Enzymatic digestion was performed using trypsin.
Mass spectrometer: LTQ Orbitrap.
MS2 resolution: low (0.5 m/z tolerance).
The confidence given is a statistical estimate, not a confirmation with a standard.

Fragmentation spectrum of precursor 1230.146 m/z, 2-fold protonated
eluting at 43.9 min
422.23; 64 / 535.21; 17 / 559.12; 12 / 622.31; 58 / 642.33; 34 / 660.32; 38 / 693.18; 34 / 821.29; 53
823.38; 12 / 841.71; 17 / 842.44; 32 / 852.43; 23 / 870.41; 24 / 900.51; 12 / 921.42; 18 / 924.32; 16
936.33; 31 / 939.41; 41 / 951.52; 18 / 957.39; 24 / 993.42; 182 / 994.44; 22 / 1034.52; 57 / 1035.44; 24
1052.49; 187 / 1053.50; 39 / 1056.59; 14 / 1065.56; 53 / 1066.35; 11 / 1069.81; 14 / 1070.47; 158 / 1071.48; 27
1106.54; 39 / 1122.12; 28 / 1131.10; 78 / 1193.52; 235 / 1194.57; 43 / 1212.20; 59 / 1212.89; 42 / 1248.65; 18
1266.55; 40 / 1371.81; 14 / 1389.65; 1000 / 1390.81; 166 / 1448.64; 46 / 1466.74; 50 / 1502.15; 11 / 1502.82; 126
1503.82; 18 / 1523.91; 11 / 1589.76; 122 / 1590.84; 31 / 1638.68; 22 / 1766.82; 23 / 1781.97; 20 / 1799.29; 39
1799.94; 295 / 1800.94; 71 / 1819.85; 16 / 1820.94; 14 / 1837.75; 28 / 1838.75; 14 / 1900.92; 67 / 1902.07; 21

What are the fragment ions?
{"422.23": "y3 +SC(cam)R", "535.21": "y4 +I", "622.31": "y5 +S", "693.18": "y6 +A", "821.29": "y7 +Q", "936.33": "y8 +D", "993.42": "y9 +G", "1106.54": "y10 +L", "1193.52": "y11 +S", "1389.65": "y13 +PV", "1502.82": "y14 +L", "1589.76": "y15 +S", "1799.94": "y17 +PL", "660.32": "b6", "870.41": "b8 +PL", "957.39": "b9 +S", "1070.47": "b10 +L", "1266.55": "b12 +PV", "1466.74": "b14 +SL", "1523.91": "b15 +G", "1766.82": "b17 +DQ", "642.33": "b6-H2O", "852.43": "b8-H2O", "939.41": "b9-H2O", "1052.49": "b10-H2O", "1248.65": "b12-H2O", "1448.64": "b14-H2O", "842.44": "a8", "994.44": "y9 M+1", "1071.48": "b10 M+1", "1194.57": "y11 M+1", "1390.81": "y13 M+1", "1503.82": "y14 M+1", "1590.84": "y15 M+1", "1800.94": "y17 M+1"}

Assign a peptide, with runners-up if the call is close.
IVMTQSPLSLPVSLGDQASISC(cam)R, high

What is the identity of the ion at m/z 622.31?
At m/z 622.31: y5, corresponding to the last 5 residues (SISCR), charge 1+.

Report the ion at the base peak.
Ion: y13. m/z: 1389.65. Corresponds to the last 13 residues (PVSLGDQASISCR), charge 1+.

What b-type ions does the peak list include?
b6, b8, b9, b10, b12, b14, b15 and b17.